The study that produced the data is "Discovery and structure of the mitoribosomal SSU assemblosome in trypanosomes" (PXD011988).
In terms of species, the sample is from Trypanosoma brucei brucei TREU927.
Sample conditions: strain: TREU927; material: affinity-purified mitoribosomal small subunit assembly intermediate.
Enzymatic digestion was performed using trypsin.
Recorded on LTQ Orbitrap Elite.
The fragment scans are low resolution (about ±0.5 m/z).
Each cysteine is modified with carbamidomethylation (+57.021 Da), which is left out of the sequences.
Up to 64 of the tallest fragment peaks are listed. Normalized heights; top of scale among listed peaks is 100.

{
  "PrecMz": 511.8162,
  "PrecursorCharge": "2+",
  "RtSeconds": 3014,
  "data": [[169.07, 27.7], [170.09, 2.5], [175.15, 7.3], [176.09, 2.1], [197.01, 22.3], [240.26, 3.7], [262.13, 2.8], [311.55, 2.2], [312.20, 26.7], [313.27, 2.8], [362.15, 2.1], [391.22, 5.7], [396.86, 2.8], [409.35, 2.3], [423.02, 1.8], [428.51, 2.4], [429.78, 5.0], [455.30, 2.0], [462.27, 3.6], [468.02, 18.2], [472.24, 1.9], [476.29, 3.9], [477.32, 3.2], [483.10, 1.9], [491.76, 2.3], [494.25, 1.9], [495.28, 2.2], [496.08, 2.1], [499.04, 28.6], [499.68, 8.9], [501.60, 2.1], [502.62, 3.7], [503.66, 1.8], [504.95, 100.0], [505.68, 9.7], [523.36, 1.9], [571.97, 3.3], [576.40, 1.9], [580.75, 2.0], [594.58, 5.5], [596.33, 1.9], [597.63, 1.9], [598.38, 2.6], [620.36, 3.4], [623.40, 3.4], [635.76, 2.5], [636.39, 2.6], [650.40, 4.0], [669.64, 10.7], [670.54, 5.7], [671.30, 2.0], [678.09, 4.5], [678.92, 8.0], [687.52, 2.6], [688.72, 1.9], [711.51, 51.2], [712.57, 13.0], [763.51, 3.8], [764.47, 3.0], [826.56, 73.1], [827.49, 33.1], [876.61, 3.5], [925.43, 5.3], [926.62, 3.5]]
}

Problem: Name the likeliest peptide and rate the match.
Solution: PVDPLQLLK
How sure: confident

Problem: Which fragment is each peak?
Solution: 169.07 is a2, 197.01 is b2, 312.20 is b3, 391.22 is b4-H2O, 409.35 is b4, 650.40 is b6, 711.51 is y6, 712.57 is y6 13C, 763.51 is b7, 826.56 is y7, 827.49 is y7 13C, 876.61 is b8

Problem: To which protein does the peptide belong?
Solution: Uncharacterized protein (Tb08.28A12.190, Q57WL3), residues 143 to 151.